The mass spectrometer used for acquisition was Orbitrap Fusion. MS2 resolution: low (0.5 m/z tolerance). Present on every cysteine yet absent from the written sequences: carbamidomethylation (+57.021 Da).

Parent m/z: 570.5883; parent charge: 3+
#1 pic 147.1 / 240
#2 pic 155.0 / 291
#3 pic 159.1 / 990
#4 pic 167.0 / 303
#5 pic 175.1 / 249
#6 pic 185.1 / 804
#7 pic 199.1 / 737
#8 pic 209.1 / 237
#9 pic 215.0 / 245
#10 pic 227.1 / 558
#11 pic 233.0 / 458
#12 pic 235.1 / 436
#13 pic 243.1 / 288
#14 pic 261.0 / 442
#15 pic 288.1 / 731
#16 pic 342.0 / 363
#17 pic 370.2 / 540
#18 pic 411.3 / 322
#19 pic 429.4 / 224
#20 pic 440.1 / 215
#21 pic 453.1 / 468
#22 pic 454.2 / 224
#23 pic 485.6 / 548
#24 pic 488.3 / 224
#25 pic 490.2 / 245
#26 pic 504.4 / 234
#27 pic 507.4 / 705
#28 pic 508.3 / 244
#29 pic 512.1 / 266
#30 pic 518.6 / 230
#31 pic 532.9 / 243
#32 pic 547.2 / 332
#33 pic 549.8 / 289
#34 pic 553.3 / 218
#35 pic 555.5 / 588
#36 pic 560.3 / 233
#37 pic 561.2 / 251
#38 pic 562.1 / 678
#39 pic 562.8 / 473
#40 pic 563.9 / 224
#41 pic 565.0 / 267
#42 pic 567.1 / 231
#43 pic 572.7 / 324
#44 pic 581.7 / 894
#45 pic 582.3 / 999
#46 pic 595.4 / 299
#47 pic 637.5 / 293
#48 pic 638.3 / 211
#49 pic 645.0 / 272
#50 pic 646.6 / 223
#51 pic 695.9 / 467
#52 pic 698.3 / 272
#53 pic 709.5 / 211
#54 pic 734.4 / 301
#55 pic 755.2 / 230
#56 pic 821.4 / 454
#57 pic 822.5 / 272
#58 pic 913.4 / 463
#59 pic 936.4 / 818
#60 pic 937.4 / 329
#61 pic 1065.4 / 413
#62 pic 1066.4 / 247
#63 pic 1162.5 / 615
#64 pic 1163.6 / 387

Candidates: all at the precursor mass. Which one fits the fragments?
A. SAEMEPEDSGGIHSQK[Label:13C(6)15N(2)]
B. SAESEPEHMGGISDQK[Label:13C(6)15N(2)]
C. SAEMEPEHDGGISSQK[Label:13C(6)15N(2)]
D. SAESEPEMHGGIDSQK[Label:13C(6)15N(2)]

SAEMEPEDSGGIHSQK[Label:13C(6)15N(2)], labeled A. Count the b and y ions that match: 15 for A, 8 for B, 11 for C and 8 for D.

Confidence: 99%
What each peak is:
* 155.0 = y(1)
* 159.1 = b(2)
* 288.1 = b(3)
* 370.2 = y(3)
* 411.3 = y(8)^2+
* 490.2 = y(4)-NH3
* 507.4 = y(4)
* 508.3 = y(4) isotope
* 582.3 = y(11)^2+
* 646.6 = y(12)^2+
* 734.4 = y(7)
* 821.4 = y(8)
* 822.5 = y(8) isotope
* 936.4 = y(9)
* 937.4 = y(9) isotope
* 1065.4 = y(10)
* 1066.4 = y(10) isotope
* 1162.5 = y(11)
* 1163.6 = y(11) isotope